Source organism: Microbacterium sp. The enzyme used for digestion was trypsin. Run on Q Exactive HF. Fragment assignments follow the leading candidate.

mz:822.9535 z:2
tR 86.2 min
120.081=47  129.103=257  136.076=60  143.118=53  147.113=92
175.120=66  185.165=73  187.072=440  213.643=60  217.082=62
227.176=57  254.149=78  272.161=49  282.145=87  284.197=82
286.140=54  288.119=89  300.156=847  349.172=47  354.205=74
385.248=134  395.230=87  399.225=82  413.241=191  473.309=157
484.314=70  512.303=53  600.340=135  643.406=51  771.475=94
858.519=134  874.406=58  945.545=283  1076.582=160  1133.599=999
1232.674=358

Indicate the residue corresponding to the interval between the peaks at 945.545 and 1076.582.
The observed gap, 131.037, agrees with the residue mass of methionine (M), 131.040.

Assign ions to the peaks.
129.10 y1-H2O | 147.11 y1 | 187.07 b2 | 227.18 LL internal | 272.16 a3 | 282.15 b3-H2O | 284.20 GLL internal | 300.16 b3 | 385.25 y4-NH3 | 395.23 b4-H2O | 413.24 b4 | 473.31 y5 | 484.31 a5 | 512.30 b5 | 643.41 y7 | 771.48 y9 | 858.52 y10 | 945.55 y11 | 1076.58 y12 | 1133.60 y13 | 1232.67 y14

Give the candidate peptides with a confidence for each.
#1 EGLLVGMSSGAAVAAALK (secure, 99%)

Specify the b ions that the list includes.
b2, b3, b4 and b5.

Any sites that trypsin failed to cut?
None were missed.